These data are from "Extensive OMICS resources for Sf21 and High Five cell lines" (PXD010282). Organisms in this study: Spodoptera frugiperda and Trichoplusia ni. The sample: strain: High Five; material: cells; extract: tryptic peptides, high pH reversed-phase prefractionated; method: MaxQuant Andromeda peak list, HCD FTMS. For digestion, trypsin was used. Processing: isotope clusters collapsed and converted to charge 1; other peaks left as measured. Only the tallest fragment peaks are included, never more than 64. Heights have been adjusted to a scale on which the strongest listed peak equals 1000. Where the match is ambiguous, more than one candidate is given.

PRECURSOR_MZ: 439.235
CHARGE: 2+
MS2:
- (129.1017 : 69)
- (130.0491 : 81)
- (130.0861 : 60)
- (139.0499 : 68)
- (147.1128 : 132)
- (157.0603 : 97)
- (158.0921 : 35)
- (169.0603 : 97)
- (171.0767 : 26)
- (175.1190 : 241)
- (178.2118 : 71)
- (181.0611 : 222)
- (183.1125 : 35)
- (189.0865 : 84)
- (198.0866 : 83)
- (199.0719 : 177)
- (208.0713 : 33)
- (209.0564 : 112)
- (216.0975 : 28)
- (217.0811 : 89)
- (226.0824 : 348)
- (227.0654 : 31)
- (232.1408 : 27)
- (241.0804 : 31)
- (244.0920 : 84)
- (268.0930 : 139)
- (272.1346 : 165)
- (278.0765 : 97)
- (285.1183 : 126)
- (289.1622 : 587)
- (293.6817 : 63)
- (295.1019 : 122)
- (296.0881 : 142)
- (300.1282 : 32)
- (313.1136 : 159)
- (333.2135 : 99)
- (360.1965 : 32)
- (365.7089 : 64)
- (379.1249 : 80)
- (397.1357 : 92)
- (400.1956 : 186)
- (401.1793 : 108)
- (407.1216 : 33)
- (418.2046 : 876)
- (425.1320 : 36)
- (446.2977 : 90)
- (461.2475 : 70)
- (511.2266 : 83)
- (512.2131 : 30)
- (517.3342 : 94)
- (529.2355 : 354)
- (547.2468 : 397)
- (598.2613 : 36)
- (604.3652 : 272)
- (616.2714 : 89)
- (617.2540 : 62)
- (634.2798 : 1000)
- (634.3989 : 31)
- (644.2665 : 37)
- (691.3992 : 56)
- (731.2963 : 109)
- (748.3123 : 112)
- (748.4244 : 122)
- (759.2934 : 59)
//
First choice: [Acetyl]-SGSSALSVK, probability 90%
Modifications: acetylation on the N-terminus
Chemical formula: C36H64N10O15
Theoretical neutral mass: 876.4553 Da
Share of listed intensity explained: 15%
Bonds covered: 7 of 8
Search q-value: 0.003
From protein: KIF-binding protein (LOC113497275, A0A7E5VW94)
Organism: Trichoplusia ni
Measured neutral mass: 876.455 Da
Order not shown by the fragments: S7-V8
Ions assigned:
ion	m/z
y1-H2O	129.10
b1	130.05
y1-NH3	130.09
y1	147.11
b2-H2O	169.06
y6-H2O++	293.68
y3	333.21
y8-H2O++	365.71
y4	446.30
y5	517.33
y6	604.37
y7	691.40
y8	748.42